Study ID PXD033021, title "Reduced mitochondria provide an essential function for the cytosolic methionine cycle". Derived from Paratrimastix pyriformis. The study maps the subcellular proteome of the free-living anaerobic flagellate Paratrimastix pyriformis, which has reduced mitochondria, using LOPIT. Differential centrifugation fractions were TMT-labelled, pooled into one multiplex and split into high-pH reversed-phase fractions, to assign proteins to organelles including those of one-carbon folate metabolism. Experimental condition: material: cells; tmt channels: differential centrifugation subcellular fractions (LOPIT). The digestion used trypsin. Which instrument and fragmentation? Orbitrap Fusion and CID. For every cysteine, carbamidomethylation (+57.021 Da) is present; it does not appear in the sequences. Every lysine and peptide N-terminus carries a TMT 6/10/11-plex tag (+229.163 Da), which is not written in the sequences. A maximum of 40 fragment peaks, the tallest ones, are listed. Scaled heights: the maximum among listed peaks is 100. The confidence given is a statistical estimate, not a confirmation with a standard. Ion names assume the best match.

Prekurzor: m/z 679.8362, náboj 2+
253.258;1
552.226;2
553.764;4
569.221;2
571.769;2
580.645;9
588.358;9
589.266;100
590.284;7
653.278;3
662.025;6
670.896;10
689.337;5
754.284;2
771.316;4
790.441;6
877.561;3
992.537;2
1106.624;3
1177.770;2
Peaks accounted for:
mz,ion
569.22,y5
771.32,y7 +TT
588.36,b4
790.44,b6 +TT
754.28,y7-NH3
Best match: SGTITTSDNAY - highly likely
Calculated mass: 1357.6564 Da; Error: +1.0 ppm; Matched intensity: 13%; Bond coverage: 2 of 10; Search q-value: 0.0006; Observed mass: 1357.658 Da; Peptide ends: one end was not made by the enzyme; Order taken from the database: S1-I4, S7-Y11